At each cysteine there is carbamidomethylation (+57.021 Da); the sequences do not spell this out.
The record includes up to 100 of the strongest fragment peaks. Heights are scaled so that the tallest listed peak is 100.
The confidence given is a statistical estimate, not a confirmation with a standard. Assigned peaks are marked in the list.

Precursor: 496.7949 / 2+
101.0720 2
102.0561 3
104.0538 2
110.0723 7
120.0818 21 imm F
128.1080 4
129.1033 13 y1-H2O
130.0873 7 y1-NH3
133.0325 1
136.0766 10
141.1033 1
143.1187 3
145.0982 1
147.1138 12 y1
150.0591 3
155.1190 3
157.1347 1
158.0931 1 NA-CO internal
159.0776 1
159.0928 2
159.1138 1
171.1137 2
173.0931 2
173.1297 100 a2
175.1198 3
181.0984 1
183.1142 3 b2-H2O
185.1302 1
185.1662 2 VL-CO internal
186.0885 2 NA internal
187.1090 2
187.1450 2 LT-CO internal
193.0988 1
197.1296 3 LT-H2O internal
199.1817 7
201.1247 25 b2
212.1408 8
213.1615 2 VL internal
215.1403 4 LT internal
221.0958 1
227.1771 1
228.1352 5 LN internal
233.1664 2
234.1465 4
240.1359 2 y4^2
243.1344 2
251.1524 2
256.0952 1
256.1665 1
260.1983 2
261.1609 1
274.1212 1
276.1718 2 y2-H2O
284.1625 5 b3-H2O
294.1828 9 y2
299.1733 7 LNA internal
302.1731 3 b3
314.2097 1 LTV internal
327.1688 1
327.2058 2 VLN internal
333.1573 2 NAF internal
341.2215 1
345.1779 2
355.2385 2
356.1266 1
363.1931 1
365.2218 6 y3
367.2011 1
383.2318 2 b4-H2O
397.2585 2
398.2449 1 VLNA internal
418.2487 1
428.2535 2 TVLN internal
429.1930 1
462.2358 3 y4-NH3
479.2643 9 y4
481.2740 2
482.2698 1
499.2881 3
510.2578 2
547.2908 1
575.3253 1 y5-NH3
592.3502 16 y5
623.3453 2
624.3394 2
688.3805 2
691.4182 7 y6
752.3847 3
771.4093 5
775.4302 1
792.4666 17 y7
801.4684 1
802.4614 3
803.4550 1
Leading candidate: SLTVLNAFK
Reliability: 99%
Mods: none | Chemical formula: C46H77N11O13 | Calculated mass: 991.5702 Da | Error: +5.0 ppm | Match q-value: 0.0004 | From protein: Small ribosomal subunit protein mS29 (CAALFM_C602370CA, A0A1D8PPW1) | Taxon: Candida albicans | Neutral mass: 991.575 Da | Order taken from the database: S1-L2

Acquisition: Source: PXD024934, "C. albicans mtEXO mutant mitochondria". Sampled organism(s): Candida albicans. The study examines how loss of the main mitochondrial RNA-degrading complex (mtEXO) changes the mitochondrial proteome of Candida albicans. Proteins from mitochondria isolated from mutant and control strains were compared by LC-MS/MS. Experimental condition: material: isolated mitochondria; extract: FASP trypsin digest. Protease used: trypsin. Mass spectrometer: LTQ Orbitrap Elite. Fragmentation method: HCD.